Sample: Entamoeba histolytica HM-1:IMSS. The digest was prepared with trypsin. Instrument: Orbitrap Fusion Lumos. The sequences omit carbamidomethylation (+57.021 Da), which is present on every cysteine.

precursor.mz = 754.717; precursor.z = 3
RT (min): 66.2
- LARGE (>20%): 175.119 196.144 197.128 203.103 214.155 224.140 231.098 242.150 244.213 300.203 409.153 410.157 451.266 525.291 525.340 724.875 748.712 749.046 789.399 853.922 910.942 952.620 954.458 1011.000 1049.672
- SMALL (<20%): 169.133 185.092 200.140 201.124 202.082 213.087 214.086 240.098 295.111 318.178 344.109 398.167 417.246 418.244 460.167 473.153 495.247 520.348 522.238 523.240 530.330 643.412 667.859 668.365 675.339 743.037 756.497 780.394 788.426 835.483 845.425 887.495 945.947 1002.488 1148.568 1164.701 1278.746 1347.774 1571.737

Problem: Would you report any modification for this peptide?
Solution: Negative.

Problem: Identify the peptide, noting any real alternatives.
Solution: QIISNEENGIDVDRLDYLR, probability 0.99

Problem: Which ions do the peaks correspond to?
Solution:
y1	175.119
internal-IS	201.124
internal-SN	202.082
a2	214.155
b2-H2O	224.140
b2	242.150
y6++	418.244
y3	451.266
y8++	525.291
y11++	667.859
y11++ isotope	668.365
y12++	724.875
p-H2O+++	748.712
p-NH3+++	749.046
y13-H2O++	780.394
y13++	789.399
y6	835.483
y14++	853.922
y15++	910.942
y16-NH3++	945.947
y16++	954.458
y17-NH3++	1002.488
y17++	1011.000
Likely also present: TENDPPVIILVGNK, charge 2, m/z 754.92; its peaks: b2 231.098, y3 318.178, y4 417.246, b4 460.167, y5 530.330, y6 643.412, y7 756.497, y9 952.620, y10 1049.672, y11 1164.701, y12 1278.746